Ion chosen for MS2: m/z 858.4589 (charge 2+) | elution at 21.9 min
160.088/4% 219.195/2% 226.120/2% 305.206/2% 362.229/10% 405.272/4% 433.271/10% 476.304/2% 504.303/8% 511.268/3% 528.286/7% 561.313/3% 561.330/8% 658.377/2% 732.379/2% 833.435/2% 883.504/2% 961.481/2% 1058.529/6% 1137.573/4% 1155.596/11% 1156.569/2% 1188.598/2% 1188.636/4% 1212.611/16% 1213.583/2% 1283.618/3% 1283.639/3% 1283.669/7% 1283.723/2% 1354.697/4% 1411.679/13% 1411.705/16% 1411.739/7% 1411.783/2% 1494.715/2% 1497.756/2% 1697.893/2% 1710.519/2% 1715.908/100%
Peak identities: [(528.286, "y6"), (732.379, "y8 +GF"), (833.435, "y9 +T"), (961.481, "y11 +GA"), (1058.529, "y12 +P"), (1155.596, "y13 +P"), (1212.611, "y14 +G"), (1283.639, "y15 +A"), (1354.697, "y16 +A"), (362.229, "b1 +[iTRAQ8plex]-G"), (433.271, "b2 +A"), (504.303, "b3 +A"), (561.330, "b4 +G"), (658.377, "b5 +P"), (883.504, "b8 +PGA"), (1188.636, "b11 +TGF"), (511.268, "y6-NH3"), (1137.573, "y13-H2O"), (405.272, "a2"), (476.304, "a3"), (1715.908, "p"), (226.120, "int(AGP)")]
Peptide candidates:
- [iTRAQ8plex]-GAAGPPGATGFPGAAGR, probability 0.99
Modified residues: an iTRAQ 8-plex tag on the N-terminus | Chemical formula: C68[13C]7H118N23[15N]O22 | Calculated monoisotopic mass: 1714.9058 Da | Matched intensity: 74% | Bond coverage: 9 of 16 | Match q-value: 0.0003 | Protein match: Collagen alpha-1(I) chain (Col1a1, P11087) | Protein positions: 855-871 | Species: Mus musculus

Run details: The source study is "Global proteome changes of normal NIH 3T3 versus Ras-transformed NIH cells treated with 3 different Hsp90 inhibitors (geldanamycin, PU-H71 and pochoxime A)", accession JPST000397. Biological source: Mus musculus. Recorded for this sample: material: cultured fibroblast cells; time: 24 h treatment; medium: DMEM with 10% fetal bovine serum; mixed in run: normal NIH-3T3 and Ras-transformed NIH-3T3 cells treated with vehicle (DMSO), geldanamycin, PU-H71 or pochoxime A. For digestion, trypsin was used. Mass spectrometer used: TripleTOF 5600.